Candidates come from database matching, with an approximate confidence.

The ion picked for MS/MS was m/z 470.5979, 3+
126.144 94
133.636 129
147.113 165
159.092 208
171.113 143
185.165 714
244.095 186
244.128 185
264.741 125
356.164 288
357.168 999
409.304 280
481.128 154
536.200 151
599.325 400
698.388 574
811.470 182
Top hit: IVAEWLHALTEK
Conf.: fairly confident
PTMs: none
Calculated mass: 1408.7715 Da
Precursor error: +0.3 ppm
Intensity explained: 48%
Bonds covered: 3 of 11
Protein: Uncharacterized protein LOC113505076 (LOC113505076, A0A7E5WT99)
Location: 44-55
Species: Trichoplusia ni
Identified fragments: 147.113 is y_1; 159.092 is imm(W); 171.113 is VA internal; 185.165 is a_2; 599.325 is b_5; 698.388 is y_6; 811.470 is y_7

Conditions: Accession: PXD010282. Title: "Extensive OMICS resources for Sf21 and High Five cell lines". Organisms in this study: Spodoptera frugiperda and Trichoplusia ni. Sample details: strain: High Five; material: cells; extract: tryptic peptides, high pH reversed-phase prefractionated; method: MaxQuant Andromeda peak list, HCD FTMS. Protease: trypsin. Note that fragments of known charge are reported as if singly charged.